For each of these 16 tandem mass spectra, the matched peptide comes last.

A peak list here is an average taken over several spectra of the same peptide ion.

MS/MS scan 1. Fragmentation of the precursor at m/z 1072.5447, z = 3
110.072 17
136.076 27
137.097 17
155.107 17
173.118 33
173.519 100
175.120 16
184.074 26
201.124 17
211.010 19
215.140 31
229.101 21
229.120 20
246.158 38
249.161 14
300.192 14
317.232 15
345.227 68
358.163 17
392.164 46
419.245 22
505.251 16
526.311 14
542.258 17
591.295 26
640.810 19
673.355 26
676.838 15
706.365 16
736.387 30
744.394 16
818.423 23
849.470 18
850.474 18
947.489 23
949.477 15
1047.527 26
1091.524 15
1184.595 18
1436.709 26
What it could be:
1) (itraq4)-TVPMYILDEIDAALDLNHTQNIGDMIR (0.90)
Modified residues: an iTRAQ 4-plex tag on the N-terminus | Formula: C137[13C]3H227N36[15N]O45S2 | Backbone bonds with an ion: 11 of 26 | Stretches of unproven order: P3-Y5, L7-D15, L16-N17, T19-Q20, N21-I22, G23-D24, M25-I26
Peaks accounted for:
- 110.072: imm H
- 136.076: imm Y
- 175.120: y1
- 246.158: b1
- 317.232: a2
- 345.227: b2
- 358.163: int LDE
- 392.164: int PMY
- 419.245: y3
- 505.251: int PMYI
- 591.295: y5
- 640.810: y11-H2O^2
- 706.365: y12^2
- 736.387: b5
- 818.423: y7
- 849.470: b6
- 850.474: b6 isotope
- 1047.527: y9
- 1184.595: y10

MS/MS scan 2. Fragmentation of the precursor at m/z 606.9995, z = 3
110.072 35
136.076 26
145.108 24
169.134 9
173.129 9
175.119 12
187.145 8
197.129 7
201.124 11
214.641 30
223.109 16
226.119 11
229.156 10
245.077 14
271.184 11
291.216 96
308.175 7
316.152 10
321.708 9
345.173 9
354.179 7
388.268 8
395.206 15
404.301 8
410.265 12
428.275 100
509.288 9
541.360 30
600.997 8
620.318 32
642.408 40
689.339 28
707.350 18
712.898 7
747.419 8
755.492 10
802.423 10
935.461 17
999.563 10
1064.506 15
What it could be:
1) (itraq4)-YSPQSIDELTIHK(itraq4) (0.99)
Modified residues: an iTRAQ 4-plex tag on the N-terminus and an iTRAQ 4-plex tag on K13 | Formula: C76[13C]6H131N19[15N]2O25 | Backbone bonds with an ion: 11 of 12 | Stretches of unproven order: P3-Q4
Peaks accounted for:
- 110.072: imm H
- 136.076: imm Y
- 145.108: whole tag
- 173.129: int SI-CO
- 201.124: int SI
- 214.641: y2^2
- 226.119: int PQ
- 245.077: int DE
- 271.184: y3^2
- 291.216: y1
- 308.175: b1
- 316.152: int SID
- 321.708: y4^2
- 395.206: b2
- 410.265: y2-H2O
- 428.275: y2
- 541.360: y3
- 600.997: parent-H2O^3
- 620.318: b4
- 642.408: y4
- 689.339: b5-H2O
- 707.350: b5
- 712.898: y11^2
- 755.492: y5
- 802.423: b6-H2O
- 935.461: b7
- 999.563: y7
- 1064.506: b8

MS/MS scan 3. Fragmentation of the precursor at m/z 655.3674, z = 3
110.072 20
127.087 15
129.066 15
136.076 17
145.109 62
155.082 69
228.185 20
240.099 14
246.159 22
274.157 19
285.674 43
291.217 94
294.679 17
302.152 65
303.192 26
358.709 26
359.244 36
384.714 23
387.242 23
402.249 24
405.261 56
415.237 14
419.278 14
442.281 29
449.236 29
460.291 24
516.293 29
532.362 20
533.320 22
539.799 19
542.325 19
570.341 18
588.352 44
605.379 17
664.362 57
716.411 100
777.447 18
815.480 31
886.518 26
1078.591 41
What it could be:
1) (itraq4)-TITQQVAPGFIMQNK(itraq4) (0.99)
Modified residues: an iTRAQ 4-plex tag on the N-terminus and an iTRAQ 4-plex tag on K15 | Formula: C82[13C]6H146N22[15N]2O24S | Backbone bonds with an ion: 12 of 14 | Stretches of unproven order: P8-F10
Peaks accounted for:
- 127.087: int PG-CO
- 145.109: whole tag
- 155.082: int PG
- 246.159: b1
- 291.217: y1
- 302.152: int PGF
- 359.244: b2
- 405.261: y2
- 415.237: int PGFI
- 442.281: b3-H2O
- 460.291: b3
- 516.293: y3-NH3
- 533.320: y3
- 539.799: y8^2
- 570.341: b4-H2O
- 588.352: b4
- 664.362: y4
- 716.411: b5
- 777.447: y5
- 815.480: b6
- 886.518: b7
- 1078.591: y8

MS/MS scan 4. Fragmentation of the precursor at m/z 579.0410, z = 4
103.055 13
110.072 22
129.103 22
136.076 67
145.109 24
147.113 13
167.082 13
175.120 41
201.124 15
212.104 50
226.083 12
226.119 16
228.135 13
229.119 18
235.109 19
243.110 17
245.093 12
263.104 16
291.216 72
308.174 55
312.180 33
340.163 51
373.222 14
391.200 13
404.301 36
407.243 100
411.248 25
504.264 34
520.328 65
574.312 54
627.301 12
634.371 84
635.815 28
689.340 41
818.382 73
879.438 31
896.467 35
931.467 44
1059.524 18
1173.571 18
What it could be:
1) (itraq4)-YVINFDFPNQIEDYVHR (0.99)
Modified residues: an iTRAQ 4-plex tag on the N-terminus | Formula: C105[13C]3H153N26[15N]O30 | Backbone bonds with an ion: 15 of 16 | Stretches of unproven order: F5-D6
Peaks accounted for:
- 110.072: imm H
- 136.076: imm Y
- 145.109: whole tag
- 175.120: y1
- 212.104: int PN
- 228.135: int IN
- 235.109: int FD-CO
- 243.110: int NQ
- 263.104: int FD
- 308.174: b1
- 312.180: y2
- 340.163: int PNQ
- 407.243: b2
- 411.248: y3
- 520.328: b3
- 574.312: y4
- 627.301: y10-NH3^2
- 634.371: b4
- 635.815: y10^2
- 689.340: y5
- 818.382: y6
- 879.438: b6-NH3
- 896.467: b6
- 931.467: y7
- 1059.524: y8
- 1173.571: y9

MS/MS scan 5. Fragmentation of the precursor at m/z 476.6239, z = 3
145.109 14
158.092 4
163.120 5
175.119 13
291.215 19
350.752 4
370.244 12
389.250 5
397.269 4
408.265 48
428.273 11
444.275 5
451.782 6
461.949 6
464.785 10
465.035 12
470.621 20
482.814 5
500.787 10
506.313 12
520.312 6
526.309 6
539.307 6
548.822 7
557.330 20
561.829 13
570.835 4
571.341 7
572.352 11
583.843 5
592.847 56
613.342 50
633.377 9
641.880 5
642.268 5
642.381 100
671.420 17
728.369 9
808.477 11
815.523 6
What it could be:
1) (itraq4)-VALK(itraq4)DSHTLR (0.99)
Modified residues: an iTRAQ 4-plex tag on the N-terminus and an iTRAQ 4-plex tag on K4 | Formula: C57[13C]6H110N18[15N]2O17 | Backbone bonds with an ion: 9 of 9 | Stretches of unproven order: none
Peaks accounted for:
- 145.109: whole tag
- 158.092: y1-NH3
- 175.119: y1
- 350.752: b4^2
- 389.250: y3
- 408.265: b5^2
- 451.782: b6^2
- 470.621: parent-H2O^3
- 500.787: y7^2
- 520.312: b7^2
- 526.309: y4
- 557.330: y8^2
- 561.829: b8-H2O^2
- 570.835: b8^2
- 572.352: int ALK(itraq4)D
- 583.843: y9-H2O^2
- 592.847: y9^2
- 613.342: y5
- 728.369: y6
- 815.523: b5

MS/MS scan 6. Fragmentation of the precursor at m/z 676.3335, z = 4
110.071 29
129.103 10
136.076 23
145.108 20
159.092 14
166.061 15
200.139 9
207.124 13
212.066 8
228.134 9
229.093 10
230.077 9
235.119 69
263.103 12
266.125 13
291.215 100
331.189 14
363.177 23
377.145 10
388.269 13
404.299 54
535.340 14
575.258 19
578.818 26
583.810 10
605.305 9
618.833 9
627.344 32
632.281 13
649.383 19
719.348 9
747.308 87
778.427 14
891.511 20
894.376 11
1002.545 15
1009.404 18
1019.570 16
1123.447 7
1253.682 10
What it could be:
1) (itraq4)-WDEGDFDNNLVPHQLENMIK(itraq4) (0.99)
Modified residues: an iTRAQ 4-plex tag on the N-terminus and an iTRAQ 4-plex tag on K20 | Formula: C114[13C]6H180N30[15N]2O37S | Backbone bonds with an ion: 16 of 19 | Stretches of unproven order: D2-E3, N9-V11
Peaks accounted for:
- 110.071: imm H
- 145.108: whole tag
- 159.092: imm W
- 200.139: int NL-CO
- 207.124: int PH-CO
- 228.134: int NL
- 229.093: int NN
- 230.077: int DN
- 235.119: int PH
- 263.103: int DF
- 266.125: int HQ
- 291.215: y1
- 331.189: b1
- 363.177: int PHQ
- 377.145: int FDN
- 404.299: y2
- 535.340: y3
- 575.258: b3
- 578.818: y8^2
- 605.305: int PHQLE
- 618.833: y9-NH3^2
- 627.344: y9^2
- 632.281: b4
- 649.383: y4
- 719.348: int PHQLEN
- 747.308: b5
- 778.427: y5
- 891.511: y6
- 894.376: b6
- 1002.545: y7-NH3
- 1009.404: b7
- 1019.570: y7
- 1123.447: b8
- 1253.682: y9

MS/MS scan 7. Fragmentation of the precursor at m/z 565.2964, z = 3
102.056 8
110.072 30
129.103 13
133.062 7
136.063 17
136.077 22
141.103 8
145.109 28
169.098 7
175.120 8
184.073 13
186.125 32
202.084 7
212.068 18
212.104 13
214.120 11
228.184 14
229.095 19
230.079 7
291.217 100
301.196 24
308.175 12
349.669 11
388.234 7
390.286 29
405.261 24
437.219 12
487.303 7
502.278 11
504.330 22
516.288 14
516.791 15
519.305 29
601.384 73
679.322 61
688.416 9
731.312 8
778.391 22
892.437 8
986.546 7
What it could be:
1) (itraq4)-YEQNVNNSPNVK(itraq4) (0.99)
Modified residues: an iTRAQ 4-plex tag on the N-terminus and an iTRAQ 4-plex tag on K12 | Formula: C67[13C]6H116N20[15N]2O24 | Backbone bonds with an ion: 10 of 11 | Stretches of unproven order: Q3-N4
Peaks accounted for:
- 102.056: imm E
- 136.077: imm Y
- 145.109: whole tag
- 184.073: int NS-H2O
- 186.125: int NV-CO
- 202.084: int NS
- 212.104: int PN
- 214.120: int NV
- 229.095: int NN
- 291.217: y1
- 301.196: y4^2
- 308.175: b1
- 390.286: y2
- 437.219: b2
- 487.303: y3-NH3
- 504.330: y3
- 601.384: y4
- 679.322: b4
- 688.416: y5
- 778.391: b5
- 892.437: b6

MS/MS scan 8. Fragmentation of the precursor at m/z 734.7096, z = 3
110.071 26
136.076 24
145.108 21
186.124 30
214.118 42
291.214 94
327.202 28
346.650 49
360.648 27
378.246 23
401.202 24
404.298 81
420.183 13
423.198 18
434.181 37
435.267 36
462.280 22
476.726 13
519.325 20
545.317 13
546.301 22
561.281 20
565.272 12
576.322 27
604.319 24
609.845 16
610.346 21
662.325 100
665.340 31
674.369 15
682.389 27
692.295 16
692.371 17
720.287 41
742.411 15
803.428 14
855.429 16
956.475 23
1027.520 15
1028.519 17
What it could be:
1) (itraq4)-YDC(cam)HFIIVNDVYDIK(itraq4) (0.99)
Modified residues: an iTRAQ 4-plex tag on the N-terminus, carbamidomethylation on C3 and an iTRAQ 4-plex tag on K15 | Formula: C96[13C]6H152N22[15N]2O28S | Backbone bonds with an ion: 7 of 14 | Stretches of unproven order: Y1-D2, C3-H4, I6-V11
Peaks accounted for:
- 110.071: imm H
- 136.076: imm Y
- 145.108: whole tag
- 186.124: int VN-CO
- 214.118: int VN
- 291.214: y1
- 327.202: int IVN
- 360.648: b4^2
- 404.298: y2
- 423.198: b2
- 434.181: b5^2
- 519.325: y3
- 682.389: y4
- 692.295: a4
- 720.287: b4

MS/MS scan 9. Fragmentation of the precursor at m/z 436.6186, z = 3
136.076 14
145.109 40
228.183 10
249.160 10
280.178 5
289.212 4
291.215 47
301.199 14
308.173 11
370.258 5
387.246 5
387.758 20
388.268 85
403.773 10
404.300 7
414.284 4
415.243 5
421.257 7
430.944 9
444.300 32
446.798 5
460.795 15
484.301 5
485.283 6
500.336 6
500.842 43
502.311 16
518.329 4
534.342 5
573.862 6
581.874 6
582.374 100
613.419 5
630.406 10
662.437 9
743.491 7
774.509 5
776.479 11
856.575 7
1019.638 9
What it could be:
1) (itraq4)-YLLK(itraq4)NPK(itraq4) (0.99)
Modified residues: an iTRAQ 4-plex tag on the N-terminus, an iTRAQ 4-plex tag on K4 and an iTRAQ 4-plex tag on K7 | Formula: C54[13C]9H106N13[15N]3O13 | Backbone bonds with an ion: 6 of 6 | Stretches of unproven order: none
Peaks accounted for:
- 136.076: imm Y
- 145.109: whole tag
- 280.178: a1
- 291.215: y1
- 308.173: b1
- 370.258: y2-H2O
- 387.246: int K(itraq4)N
- 387.758: y4^2
- 388.268: y2
- 403.773: b4^2
- 421.257: b2
- 430.944: parent-NH3^3
- 444.300: y5^2
- 460.795: b5^2
- 484.301: y3-H2O
- 485.283: y3-NH3
- 500.336: int LK(itraq4)N
- 500.842: y6^2
- 502.311: y3
- 534.342: b3
- 613.419: int LLK(itraq4)N
- 774.509: y4

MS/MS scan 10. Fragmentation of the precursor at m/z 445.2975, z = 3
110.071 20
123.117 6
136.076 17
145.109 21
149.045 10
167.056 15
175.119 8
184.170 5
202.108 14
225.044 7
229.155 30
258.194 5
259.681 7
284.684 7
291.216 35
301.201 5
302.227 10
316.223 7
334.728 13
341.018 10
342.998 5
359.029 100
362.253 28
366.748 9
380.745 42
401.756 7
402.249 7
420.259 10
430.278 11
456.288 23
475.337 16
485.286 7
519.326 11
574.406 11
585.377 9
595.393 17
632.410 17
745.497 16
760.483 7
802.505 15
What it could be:
1) (itraq4)-TK(itraq4)IEVLAK(itraq4) (0.99)
Modified residues: an iTRAQ 4-plex tag on the N-terminus, an iTRAQ 4-plex tag on K2 and an iTRAQ 4-plex tag on K8 | Formula: C53[13C]9H112N13[15N]3O15 | Backbone bonds with an ion: 6 of 7 | Stretches of unproven order: T1-K2
Peaks accounted for:
- 145.109: whole tag
- 259.681: b2^2
- 291.216: y1
- 316.223: b3^2
- 362.253: y2
- 380.745: b4^2
- 430.278: b5^2
- 475.337: y3
- 574.406: y4
- 760.483: b4

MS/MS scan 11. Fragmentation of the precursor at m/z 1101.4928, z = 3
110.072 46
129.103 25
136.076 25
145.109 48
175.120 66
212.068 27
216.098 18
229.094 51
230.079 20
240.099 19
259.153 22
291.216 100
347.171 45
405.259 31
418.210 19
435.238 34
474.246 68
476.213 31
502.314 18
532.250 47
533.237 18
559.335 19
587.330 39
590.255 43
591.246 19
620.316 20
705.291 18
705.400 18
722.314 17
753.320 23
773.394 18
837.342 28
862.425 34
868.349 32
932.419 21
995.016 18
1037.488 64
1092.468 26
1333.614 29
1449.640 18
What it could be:
1) (itraq4)-TNNIGENM(ox)YNQDGHNNTSYINQGQPYR (0.90)
Modified residues: an iTRAQ 4-plex tag on the N-terminus and oxidation on M8 | Formula: C134[13C]3H204N43[15N]O50S | Backbone bonds with an ion: 8 of 26 | Stretches of unproven order: T1-N3, G5-E6, N7-Q11, D12-I20, N21-Q22, G23-Q24, P25-Y26
Peaks accounted for:
- 110.072: imm H
- 136.076: imm Y
- 145.109: whole tag
- 175.120: y1
- 418.210: y3-NH3
- 435.238: y3
- 474.246: b3
- 559.335: a4
- 587.330: b4
- 620.316: y5
- 773.394: b6
- 862.425: y7
- 932.419: y16^2

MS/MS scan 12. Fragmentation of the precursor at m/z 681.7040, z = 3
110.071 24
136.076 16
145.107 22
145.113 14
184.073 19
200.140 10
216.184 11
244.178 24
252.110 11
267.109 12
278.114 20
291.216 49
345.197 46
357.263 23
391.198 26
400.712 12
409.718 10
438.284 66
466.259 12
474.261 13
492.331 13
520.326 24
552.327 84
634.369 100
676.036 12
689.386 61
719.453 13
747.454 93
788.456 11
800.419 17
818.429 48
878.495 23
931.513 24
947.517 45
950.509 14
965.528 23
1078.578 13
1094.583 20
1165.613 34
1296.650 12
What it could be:
1) (itraq4)-VLYNLMSFIEHNFK(itraq4) (0.99)
Modified residues: an iTRAQ 4-plex tag on the N-terminus and an iTRAQ 4-plex tag on K14 | Formula: C91[13C]6H147N21[15N]2O23S | Backbone bonds with an ion: 13 of 13 | Stretches of unproven order: none
Peaks accounted for:
- 110.071: imm H
- 136.076: imm Y
- 145.107: whole tag
- 216.184: a1
- 244.178: b1
- 252.110: int HN
- 267.109: int EH
- 278.114: int YN
- 291.216: y1
- 345.197: y4^2
- 357.263: b2
- 391.198: int LYN
- 400.712: y5-H2O^2
- 409.718: y5^2
- 438.284: y2
- 466.259: y6^2
- 492.331: a3
- 520.326: b3
- 552.327: y3
- 634.369: b4
- 676.036: parent-NH3^3
- 689.386: y4
- 719.453: a5
- 747.454: b5
- 800.419: y5-H2O
- 818.429: y5
- 878.495: b6
- 931.513: y6
- 947.517: b7-H2O
- 965.528: b7
- 1078.578: y7
- 1094.583: b8-H2O
- 1165.613: y8
- 1296.650: y9

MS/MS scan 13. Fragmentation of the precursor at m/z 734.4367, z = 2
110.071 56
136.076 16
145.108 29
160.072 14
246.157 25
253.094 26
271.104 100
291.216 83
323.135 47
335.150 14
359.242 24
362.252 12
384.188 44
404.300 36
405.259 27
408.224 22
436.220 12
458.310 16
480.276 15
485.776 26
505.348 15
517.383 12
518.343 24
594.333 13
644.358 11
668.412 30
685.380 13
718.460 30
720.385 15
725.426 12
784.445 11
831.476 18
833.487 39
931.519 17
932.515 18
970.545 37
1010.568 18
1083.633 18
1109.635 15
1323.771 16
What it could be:
1) (itraq4)-TIVNESYLLK(itraq4) (0.99)
Modified residues: an iTRAQ 4-plex tag on the N-terminus and an iTRAQ 4-plex tag on K10 | Formula: C62[13C]6H114N14[15N]2O19 | Backbone bonds with an ion: 6 of 9 | Stretches of unproven order: N4-Y7
Peaks accounted for:
- 136.076: imm Y
- 145.108: whole tag
- 246.157: b1
- 291.216: y1
- 359.242: b2
- 404.300: y2
- 458.310: b3
- 517.383: y3
- 725.426: parent-H2O^2
- 1010.568: y7
- 1109.635: y8

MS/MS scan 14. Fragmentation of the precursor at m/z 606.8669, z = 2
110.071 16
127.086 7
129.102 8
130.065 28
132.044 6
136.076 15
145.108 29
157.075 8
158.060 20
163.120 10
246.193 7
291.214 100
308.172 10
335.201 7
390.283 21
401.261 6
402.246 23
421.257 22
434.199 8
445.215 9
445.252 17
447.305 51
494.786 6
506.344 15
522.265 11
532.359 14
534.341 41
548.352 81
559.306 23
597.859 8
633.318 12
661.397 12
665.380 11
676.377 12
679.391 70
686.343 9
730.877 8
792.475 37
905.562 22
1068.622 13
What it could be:
1) (itraq4)-YLLMTGVK(itraq4) (0.99)
Modified residues: an iTRAQ 4-plex tag on the N-terminus and an iTRAQ 4-plex tag on K8 | Formula: C51[13C]6H97N11[15N]2O13S | Backbone bonds with an ion: 7 of 7 | Stretches of unproven order: none
Peaks accounted for:
- 136.076: imm Y
- 145.108: whole tag
- 291.214: y1
- 308.172: b1
- 390.283: y2
- 421.257: b2
- 447.305: y3
- 506.344: a3
- 534.341: b3
- 548.352: y4
- 597.859: parent-H2O^2
- 665.380: b4
- 679.391: y5
- 792.475: y6
- 905.562: y7

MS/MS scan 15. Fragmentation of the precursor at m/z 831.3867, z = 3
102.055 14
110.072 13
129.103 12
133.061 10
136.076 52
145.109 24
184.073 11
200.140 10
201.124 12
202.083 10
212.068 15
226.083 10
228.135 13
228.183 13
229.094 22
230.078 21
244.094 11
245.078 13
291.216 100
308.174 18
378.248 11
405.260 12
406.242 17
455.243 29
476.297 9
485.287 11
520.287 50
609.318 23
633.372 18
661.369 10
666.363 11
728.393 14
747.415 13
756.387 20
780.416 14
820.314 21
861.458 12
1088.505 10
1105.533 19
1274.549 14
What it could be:
1) (itraq4)-YFPGFSSDNDIDENNINDK(itraq4) (0.99)
Modified residues: an iTRAQ 4-plex tag on the N-terminus and an iTRAQ 4-plex tag on K19 | Formula: C103[13C]6H158N26[15N]2O39 | Backbone bonds with an ion: 12 of 18 | Stretches of unproven order: P3-G4, S6-D10, D12-E13
Peaks accounted for:
- 102.055: imm E
- 136.076: imm Y
- 145.109: whole tag
- 200.140: int NI-CO
- 202.083: int DN-CO
- 226.083: int EN-H2O
- 228.135: int NI
- 229.094: int NN
- 230.078: int DN
- 244.094: int EN
- 245.078: int DE
- 291.216: y1
- 308.174: b1
- 406.242: y2
- 455.243: b2
- 520.287: y3
- 609.318: b4
- 633.372: y4
- 728.393: a5
- 747.415: y5
- 756.387: b5
- 861.458: y6
- 1088.505: y8-NH3
- 1105.533: y8
- 1274.549: b10

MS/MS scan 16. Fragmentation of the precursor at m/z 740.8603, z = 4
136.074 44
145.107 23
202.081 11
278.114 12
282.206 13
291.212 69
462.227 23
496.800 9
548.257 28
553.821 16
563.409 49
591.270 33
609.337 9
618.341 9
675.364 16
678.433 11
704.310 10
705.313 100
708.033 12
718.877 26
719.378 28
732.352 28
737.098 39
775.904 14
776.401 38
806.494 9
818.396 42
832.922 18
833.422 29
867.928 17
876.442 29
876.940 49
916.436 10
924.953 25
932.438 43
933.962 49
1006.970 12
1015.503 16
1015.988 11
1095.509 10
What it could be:
1) (itraq4)-TSEENINYNSNNSNENSVQDK(itraq4)K(itraq4) (0.99)
Modified residues: an iTRAQ 4-plex tag on the N-terminus, an iTRAQ 4-plex tag on K21 and an iTRAQ 4-plex tag on K22 | Formula: C112[13C]9H194N35[15N]3O48 | Backbone bonds with an ion: 18 of 21 | Stretches of unproven order: T1-E3, S17-V18
Peaks accounted for:
- 136.074: imm Y
- 145.107: whole tag
- 202.081: int NS
- 278.114: int NY
- 282.206: y2^2
- 291.212: y1
- 462.227: b3
- 496.800: y6^2
- 553.821: y7^2
- 563.409: y2
- 591.270: b4
- 609.337: y8-H2O^2
- 618.341: y8^2
- 675.364: y9^2
- 678.433: y3
- 705.313: b5
- 718.877: y10^2
- 719.378: y10^2 isotope
- 775.904: y11^2
- 806.494: y4
- 818.396: b6
- 832.922: y12^2
- 833.422: y12^2 isotope
- 867.928: y13-NH3^2
- 876.442: y13^2
- 876.940: y13^2 isotope
- 924.953: y14-NH3^2
- 932.438: b7
- 1095.509: b8

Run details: Sample organism: Plasmodium falciparum. Ions fragmented via HCD.